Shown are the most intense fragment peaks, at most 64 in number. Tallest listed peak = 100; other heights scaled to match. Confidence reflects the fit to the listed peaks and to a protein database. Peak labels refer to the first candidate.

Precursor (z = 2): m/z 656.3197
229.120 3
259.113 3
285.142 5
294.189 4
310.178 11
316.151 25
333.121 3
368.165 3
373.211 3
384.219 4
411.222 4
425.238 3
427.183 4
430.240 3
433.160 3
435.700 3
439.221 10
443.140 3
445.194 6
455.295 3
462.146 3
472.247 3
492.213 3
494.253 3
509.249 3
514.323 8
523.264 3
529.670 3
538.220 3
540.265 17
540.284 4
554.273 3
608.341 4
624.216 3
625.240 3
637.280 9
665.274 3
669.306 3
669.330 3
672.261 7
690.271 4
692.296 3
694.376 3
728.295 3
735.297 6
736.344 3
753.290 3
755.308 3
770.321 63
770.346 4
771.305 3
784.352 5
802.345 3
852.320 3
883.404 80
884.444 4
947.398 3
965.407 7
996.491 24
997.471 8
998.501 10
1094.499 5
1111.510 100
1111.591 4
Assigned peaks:
| m/z | ion |
|---|---|
| 229.12 | int(ID) |
| 310.18 | y2 |
| 316.15 | b3 |
| 411.22 | b4-18 |
| 439.22 | y3 |
| 445.19 | int(LDDT) |
| 540.27 | y4 |
| 637.28 | y5-18 |
| 753.29 | y6-17 |
| 770.32 | y6 |
| 883.40 | y7 |
| 996.49 | y8 |
| 1094.50 | y9-17 |
| 1111.51 | y9 |
Candidate peptides:
  SIDLLDDTEYK [99%]
Calculated monoisotopic mass: 1310.6242 Da
Precursor mass error: +0.5 ppm
Explained intensity: 65%
Cleavages seen: 7 of 10
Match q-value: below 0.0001
Order not fixed by the main ion series: S1-I2, Y10-K11

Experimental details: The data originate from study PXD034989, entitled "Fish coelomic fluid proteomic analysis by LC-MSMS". The proteins were cleaved with trypsin. Spectra from timsTOF Pro.